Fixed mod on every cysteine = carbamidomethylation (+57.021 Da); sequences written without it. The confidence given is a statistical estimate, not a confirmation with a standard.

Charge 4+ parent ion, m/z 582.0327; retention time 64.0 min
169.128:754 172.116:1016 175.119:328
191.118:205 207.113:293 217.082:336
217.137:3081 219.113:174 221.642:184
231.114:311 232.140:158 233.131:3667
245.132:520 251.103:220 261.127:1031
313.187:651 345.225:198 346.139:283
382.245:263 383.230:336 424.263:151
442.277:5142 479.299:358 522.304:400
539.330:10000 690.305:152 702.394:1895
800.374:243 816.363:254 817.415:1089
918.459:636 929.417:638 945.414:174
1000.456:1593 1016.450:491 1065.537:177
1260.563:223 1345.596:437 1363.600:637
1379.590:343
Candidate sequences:
  MIPSKPM[+15.9949]CVEAFTDYPPLGR: tentative
  M[+15.9949]IPSKPMCVEAFTDYPPLGR: tentative
Localization is not certain.
Species: Sordaria macrospora
Precursor neutral mass: 2324.102 Da
Explained peaks (first sequence):
169.128:754 [unknown] 172.116:1016 [unknown] 175.119:328 [y(1)]
191.118:205 [int. AF-28] 207.113:293 [unknown] 217.082:336 [int. TD]
217.137:3081 [a(2)] 219.113:174 [int. AF] 221.642:184 [y(4)^2]
231.114:311 [unknown] 232.140:158 [y(2)] 233.131:3667 [unknown]
245.132:520 [b(2)] 251.103:220 [unknown] 261.127:1031 [unknown]
313.187:651 [int. PSK] 345.225:198 [y(3)] 346.139:283 [unknown]
382.245:263 [unknown] 383.230:336 [unknown] 424.263:151 [y(4)-18]
442.277:5142 [y(4)] 479.299:358 [unknown] 522.304:400 [y(5)-17]
539.330:10000 [y(5)] 690.305:152 [unknown] 702.394:1895 [y(6)]
800.374:243 [unknown] 816.363:254 [unknown] 817.415:1089 [y(7)]
918.459:636 [y(8)] 929.417:638 [unknown] 945.414:174 [unknown]
1000.456:1593 [unknown] 1016.450:491 [unknown] 1065.537:177 [y(9)]
1260.563:223 [unknown] 1345.596:437 [unknown] 1363.600:637 [unknown]
1379.590:343 [unknown]

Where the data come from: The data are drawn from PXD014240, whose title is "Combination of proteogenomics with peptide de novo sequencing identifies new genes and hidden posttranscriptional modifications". Derived from Sordaria macrospora. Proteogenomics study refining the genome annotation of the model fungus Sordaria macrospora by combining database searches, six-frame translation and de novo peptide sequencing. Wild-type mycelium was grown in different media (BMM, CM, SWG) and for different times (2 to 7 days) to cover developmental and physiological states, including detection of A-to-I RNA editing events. Proteins were digested with trypsin.